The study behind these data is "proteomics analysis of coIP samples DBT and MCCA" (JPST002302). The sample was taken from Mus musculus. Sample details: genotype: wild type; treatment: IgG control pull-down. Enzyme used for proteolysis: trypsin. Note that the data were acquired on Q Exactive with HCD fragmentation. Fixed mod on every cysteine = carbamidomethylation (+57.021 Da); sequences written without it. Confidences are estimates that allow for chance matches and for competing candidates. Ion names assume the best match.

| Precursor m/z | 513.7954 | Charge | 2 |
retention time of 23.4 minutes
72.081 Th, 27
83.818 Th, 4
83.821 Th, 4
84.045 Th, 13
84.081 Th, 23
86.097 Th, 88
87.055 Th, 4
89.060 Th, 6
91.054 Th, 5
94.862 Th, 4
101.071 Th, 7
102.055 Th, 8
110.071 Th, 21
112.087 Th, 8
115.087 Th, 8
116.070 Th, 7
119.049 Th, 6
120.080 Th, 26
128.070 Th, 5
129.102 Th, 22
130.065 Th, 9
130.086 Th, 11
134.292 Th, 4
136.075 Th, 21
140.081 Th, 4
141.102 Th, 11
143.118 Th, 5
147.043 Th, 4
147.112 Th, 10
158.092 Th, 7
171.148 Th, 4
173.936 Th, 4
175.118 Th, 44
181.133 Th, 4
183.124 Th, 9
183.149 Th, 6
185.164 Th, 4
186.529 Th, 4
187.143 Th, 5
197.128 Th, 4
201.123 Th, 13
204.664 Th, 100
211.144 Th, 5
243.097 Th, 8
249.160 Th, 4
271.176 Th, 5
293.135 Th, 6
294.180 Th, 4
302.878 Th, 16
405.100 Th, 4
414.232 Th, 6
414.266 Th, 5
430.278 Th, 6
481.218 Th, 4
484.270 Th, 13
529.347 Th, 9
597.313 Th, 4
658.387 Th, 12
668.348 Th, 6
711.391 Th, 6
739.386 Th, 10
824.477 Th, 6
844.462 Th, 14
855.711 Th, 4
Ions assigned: 175.12: y1 +R, 430.28: y4 +AAL, 529.35: y5 +V, 658.39: y6 +E, 844.46: y7 +W, 183.12: b1 +(+26)-R, 597.31: b4 +WEV, 668.35: b5 +A, 739.39: b6 +A, 158.09: y1-17, 271.18: y2-17, 481.22: b3-17, 711.39: a6, 72.08: imm(V), 84.05: imm(E-18), 86.10: imm(L/I), 102.06: imm(E), 112.09: imm(R-17)
Peptide matches:
1. (+26)-RWEVAALR, very likely, 85%
Mass error: -0.8 ppm | Cleavages seen: 7 of 7 | Order taken from the database: none